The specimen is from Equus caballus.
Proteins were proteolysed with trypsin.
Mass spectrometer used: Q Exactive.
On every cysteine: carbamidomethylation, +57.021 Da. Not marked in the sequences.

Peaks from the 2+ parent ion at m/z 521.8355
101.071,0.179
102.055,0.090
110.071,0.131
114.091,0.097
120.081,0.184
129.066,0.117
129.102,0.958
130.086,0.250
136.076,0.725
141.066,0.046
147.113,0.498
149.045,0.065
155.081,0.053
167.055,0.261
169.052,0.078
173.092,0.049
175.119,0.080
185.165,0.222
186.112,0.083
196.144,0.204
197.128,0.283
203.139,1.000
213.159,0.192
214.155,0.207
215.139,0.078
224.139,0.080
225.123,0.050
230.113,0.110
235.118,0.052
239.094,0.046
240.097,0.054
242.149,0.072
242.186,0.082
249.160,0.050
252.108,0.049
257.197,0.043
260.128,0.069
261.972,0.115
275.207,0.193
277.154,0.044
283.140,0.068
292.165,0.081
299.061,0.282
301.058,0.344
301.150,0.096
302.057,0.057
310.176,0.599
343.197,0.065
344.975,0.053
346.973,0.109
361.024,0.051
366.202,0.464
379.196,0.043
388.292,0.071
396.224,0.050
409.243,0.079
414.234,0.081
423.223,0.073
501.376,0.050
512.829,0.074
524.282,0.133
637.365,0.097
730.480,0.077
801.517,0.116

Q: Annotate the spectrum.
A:
- 147.113: y1
- 275.207: y2
- 388.292: y3
- 501.376: y4
- 730.480: y6
- 801.517: y7
- 242.149: b2
- 414.234: b4
- 129.102: y1-H2O
- 130.086: y1-NH3
- 257.197: y2-H2O
- 224.139: b2-H2O
- 225.123: b2-NH3
- 396.224: b4-H2O
- 524.282: b5-H2O
- 637.365: b6-H2O
- 101.071: a1
- 214.155: a2
- 512.829: p-H2O 2+
- 283.140: int. ATQ-H2O
- 301.150: int. ATQ
- 343.197: int. TQI

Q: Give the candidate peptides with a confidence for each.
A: QLATQIIKK
Reliability: 99%